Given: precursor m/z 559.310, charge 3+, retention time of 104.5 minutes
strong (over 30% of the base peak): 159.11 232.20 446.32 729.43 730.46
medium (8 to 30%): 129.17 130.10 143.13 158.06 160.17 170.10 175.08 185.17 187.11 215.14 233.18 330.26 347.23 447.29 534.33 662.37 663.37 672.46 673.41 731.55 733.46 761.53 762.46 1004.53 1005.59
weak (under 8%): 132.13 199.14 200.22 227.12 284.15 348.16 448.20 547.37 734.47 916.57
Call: KVTFADVWGLLVDGR 0.99
Chemical formula: C78H122N20O21 | Monoisotopic mass: 1674.9093 Da | Source protein: citrate synthase (unknown stereospecificity) (MSMEG_5676, A0R421) | Order not fixed by the main ion series: K1-A5
Annotation: 158.06 -> y1-NH3; 159.11 -> imm W; 175.08 -> y1; 215.14 -> y2-NH3; 232.20 -> y2; 330.26 -> y3-NH3; 347.23 -> y3; 446.32 -> y4; 447.29 -> y4 iso1; 547.37 -> b5; 662.37 -> b6; 672.46 -> y6; 729.43 -> y7; 761.53 -> b7; 1004.53 -> b9

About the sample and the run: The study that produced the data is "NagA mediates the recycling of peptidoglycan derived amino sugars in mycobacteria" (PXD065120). Material from Mycolicibacterium smegmatis was analysed. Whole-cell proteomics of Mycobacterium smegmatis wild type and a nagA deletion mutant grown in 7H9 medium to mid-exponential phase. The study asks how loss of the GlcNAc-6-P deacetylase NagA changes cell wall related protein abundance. Recorded for this sample: material: whole cells; medium: Middlebrook 7H9; time: mid-exponential phase (OD600 0.8); genotype: wild type. The sample was digested using trypsin. Tandem mass spectra were obtained on Orbitrap Fusion. Fragment tolerance: 0.5 m/z.